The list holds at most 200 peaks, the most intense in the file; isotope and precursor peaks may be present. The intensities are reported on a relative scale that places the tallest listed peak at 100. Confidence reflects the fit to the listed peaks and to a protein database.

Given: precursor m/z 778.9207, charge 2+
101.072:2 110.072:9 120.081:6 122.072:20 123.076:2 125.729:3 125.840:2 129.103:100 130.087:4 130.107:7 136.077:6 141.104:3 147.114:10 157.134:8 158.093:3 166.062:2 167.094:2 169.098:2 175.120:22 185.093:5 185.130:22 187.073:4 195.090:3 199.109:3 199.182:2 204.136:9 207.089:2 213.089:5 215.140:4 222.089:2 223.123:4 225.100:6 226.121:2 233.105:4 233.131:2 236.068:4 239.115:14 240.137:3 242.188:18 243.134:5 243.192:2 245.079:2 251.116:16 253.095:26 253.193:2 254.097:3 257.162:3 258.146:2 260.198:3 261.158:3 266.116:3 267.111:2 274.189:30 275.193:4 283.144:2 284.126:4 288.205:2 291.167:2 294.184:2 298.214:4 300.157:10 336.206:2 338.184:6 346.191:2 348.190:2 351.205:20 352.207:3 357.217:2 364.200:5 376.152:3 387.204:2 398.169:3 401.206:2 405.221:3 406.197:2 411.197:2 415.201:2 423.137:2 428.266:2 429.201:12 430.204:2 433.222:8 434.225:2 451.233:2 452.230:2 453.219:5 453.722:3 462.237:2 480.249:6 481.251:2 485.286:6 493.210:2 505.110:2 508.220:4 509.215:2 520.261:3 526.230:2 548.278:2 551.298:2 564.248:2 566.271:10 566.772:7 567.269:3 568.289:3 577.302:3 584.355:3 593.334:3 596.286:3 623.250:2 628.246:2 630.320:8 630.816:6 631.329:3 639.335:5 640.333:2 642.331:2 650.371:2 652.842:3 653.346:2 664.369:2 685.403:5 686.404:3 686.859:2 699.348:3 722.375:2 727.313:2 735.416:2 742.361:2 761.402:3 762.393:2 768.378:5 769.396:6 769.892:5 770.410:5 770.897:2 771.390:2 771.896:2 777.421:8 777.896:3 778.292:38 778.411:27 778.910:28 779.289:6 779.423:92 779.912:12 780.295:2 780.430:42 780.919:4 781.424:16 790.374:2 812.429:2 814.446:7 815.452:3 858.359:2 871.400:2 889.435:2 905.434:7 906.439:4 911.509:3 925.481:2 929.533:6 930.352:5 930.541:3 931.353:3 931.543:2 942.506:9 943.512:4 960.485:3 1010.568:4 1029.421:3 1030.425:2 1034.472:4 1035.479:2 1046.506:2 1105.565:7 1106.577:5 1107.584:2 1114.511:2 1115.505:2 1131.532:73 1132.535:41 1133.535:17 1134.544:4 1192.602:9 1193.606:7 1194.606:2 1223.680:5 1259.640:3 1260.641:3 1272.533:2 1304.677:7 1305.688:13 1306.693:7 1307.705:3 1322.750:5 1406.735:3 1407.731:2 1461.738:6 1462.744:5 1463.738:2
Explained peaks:
m/z 110.072: imm H
m/z 136.077: imm Y
m/z 157.134: a2
m/z 158.093: y1-17
m/z 175.120: y1
m/z 185.130: b2
m/z 257.162: y2-17
m/z 274.189: y2
m/z 275.193: y2 iso1
m/z 298.214: b3
m/z 453.219: y7^2
m/z 453.722: y7^2 iso1
m/z 493.210: int(PEHE)
m/z 564.248: int(PEHEA)
m/z 566.271: y9^2
m/z 566.772: y9^2 iso1
m/z 567.269: y9^2 iso2
m/z 568.289: y4
m/z 630.320: y10^2
m/z 630.816: y10^2 iso1
m/z 639.335: y5
m/z 640.333: y5 iso1
m/z 642.331: b11^2
m/z 686.859: y11^2
m/z 722.375: y12^2
m/z 727.313: int(PEHEAY)
m/z 768.378: y6
m/z 770.410: precursor-17^2
m/z 905.434: y7
m/z 906.439: y7 iso1
m/z 1034.472: y8
m/z 1035.479: y8 iso1
m/z 1114.511: y9-17
m/z 1115.505: y9-17 iso1
m/z 1131.532: y9
m/z 1132.535: y9 iso1
m/z 1133.535: y9 iso2
m/z 1134.544: y9 iso3
m/z 1259.640: y10
m/z 1260.641: y10 iso1
Possible sequences:
  LALKPEHEAYMVR - 0.99
Mods: none; Formula: C70H113N19O19S; Theoretical neutral mass: 1555.8181 Da; Intensity explained: 26%; Cleavages seen: 11 of 12; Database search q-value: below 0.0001; Taxon: Candida albicans; Neutral mass: 1555.827 Da; Order taken from the database: Y10-M11

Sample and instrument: The specimen is from Candida albicans. Recorded for this sample: material: isolated mitochondria; extract: FASP trypsin digest. Digestion protease: trypsin. Instrument: LTQ Orbitrap Elite, HCD.